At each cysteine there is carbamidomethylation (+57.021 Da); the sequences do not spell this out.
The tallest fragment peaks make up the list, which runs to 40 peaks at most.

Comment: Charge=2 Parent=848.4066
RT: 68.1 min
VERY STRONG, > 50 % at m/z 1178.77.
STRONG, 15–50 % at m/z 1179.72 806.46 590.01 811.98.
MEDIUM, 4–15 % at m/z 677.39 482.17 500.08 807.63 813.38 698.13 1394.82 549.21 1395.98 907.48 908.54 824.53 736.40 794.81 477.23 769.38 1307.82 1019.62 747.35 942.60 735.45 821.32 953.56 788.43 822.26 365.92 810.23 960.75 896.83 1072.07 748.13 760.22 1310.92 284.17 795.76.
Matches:
1. DSVSEPQEFSISGSVK, probability 0.99
PTMs: none
Chemical formula: C72H114N18O29
Calculated mass: 1694.7999 Da
Error: -0.7 ppm
Intensity explained: 64%
Bond coverage: 6 of 15
Protein: Apolipoprotein B (APOB, A0A8V0XV56)
Taxon: Gallus gallus
Measured neutral mass: 1694.799 Da
Peak assignments:
y7	677.39
y8	824.53
y9	953.56
y11	1178.77
y11^2	590.01
y12	1307.82
y13	1394.82
y13^2	698.13
b9	1019.62
y8-H2O	806.46
b3-H2O	284.17
b5-H2O	500.08
y8-H2O 13C	807.63
y11 13C	1179.72
y13 13C	1395.98

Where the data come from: Species: Gallus gallus. Sample conditions: strain: Lohmann Tradition laying hens; material: egg vitelline membrane; time: 0 days (freshly laid); treatment: none (freshly laid). For digestion, trypsin was used. Note that the instrument was LTQ Orbitrap Velos. MS2 resolution: low (0.5 m/z tolerance).